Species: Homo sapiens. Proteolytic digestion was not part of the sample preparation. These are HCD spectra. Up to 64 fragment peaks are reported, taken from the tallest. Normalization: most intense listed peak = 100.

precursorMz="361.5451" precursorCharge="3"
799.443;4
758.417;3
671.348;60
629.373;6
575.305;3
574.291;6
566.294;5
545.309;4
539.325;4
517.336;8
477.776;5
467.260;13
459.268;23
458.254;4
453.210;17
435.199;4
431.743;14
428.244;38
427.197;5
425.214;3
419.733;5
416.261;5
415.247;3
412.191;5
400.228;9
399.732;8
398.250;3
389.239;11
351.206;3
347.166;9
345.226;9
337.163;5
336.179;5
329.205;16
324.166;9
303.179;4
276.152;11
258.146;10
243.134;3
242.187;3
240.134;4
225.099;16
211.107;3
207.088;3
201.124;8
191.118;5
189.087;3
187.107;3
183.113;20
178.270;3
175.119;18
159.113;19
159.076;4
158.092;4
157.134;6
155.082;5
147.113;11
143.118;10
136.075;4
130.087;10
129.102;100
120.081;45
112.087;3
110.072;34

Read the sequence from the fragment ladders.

The precursor ion (m/z 361.5451, charge 3+) has a neutral mass of 1081.613 Da.

From the C-terminus, the y series, with water plus one proton (19.018) as its origin:
y1 147.113: +128.095 = K
y2 276.152: +129.039 = E
y3 389.239: +113.087 = L/I
y4 517.336: +128.097 = K
Taking the last y ion from MH+ leaves 565.28 = a stretch of undetermined residues

b series read N-terminus first; origin at a proton (1.007):
b2 225.099: +224.092 = possibly H + S
b3 324.166: +99.067 = V
b4 453.210: +129.044 = E
b5 566.294: +113.084 = L/I

That gives [224.092 Da]VELKLEK; these steps do not settle the rest. L stands for leucine or isoleucine, which have the same mass.

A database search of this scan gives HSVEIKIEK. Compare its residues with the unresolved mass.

The gap of 224.092 is HS, calculated 224.091.
Whole peptide: calculated 1081.613 Da, measured 1081.613.

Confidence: confident
Peak assignments: 129.102 = y1-H2O; 110.072 = imm(H); 453.210 = b4; 225.099 = b2; 389.239 = y3; 147.113 = y1; 276.152 = y2; 258.146 = y2-H2O; 130.087 = y1-NH3; 324.166 = b3; 517.336 = y4; 566.294 = b5; 435.199 = b4-H2O; 207.088 = b2-H2O; 425.214 = a4